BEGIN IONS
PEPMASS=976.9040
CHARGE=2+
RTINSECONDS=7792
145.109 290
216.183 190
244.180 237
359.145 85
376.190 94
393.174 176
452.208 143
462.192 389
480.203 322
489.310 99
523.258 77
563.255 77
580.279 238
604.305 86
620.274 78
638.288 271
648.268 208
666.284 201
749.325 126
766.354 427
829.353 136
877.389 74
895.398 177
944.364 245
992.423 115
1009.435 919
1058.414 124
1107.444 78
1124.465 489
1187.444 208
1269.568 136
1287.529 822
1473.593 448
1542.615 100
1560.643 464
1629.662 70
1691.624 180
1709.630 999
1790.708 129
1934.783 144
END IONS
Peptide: [+144.1021]-VC[+45.9877]SWYDNEWGFSNR (secure)
Error: -8.6 ppm | Intensity explained: 92% | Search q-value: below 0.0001
Peaks accounted for: y13 1709.630, y8 1009.435, y10 1287.529, y9 1124.465, y12 1560.643, y11 1473.593, y6 766.354, b3-18 462.192, b3 480.203, whole tag 145.109, a4 638.288, b6 944.364, y5 580.279, b1 244.180, b8 1187.444, b4-18 648.268, b4 666.284, a1 216.183, y13-18 1691.624, y7 895.398, b2 393.174, a3 452.208, b5 829.353, y6-17 749.325, b7 1058.414, y8-17 992.423, y12-18 1542.615, y3 376.190, y9-17 1107.444, y5-17 563.255, y4 523.258, y7-18 877.389

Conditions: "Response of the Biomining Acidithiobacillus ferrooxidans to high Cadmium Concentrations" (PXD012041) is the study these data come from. organism=Acidithiobacillus ferrooxidans ATCC 53993. Experimental condition: strain: ATCC 53993; material: cells; itraq mix: control (114), adapted to 100 mM CdSO4 (115), 60 min shock in 75 mM CdSO4 (116). Protein cleavage by trypsin. MS used: TripleTOF 5600.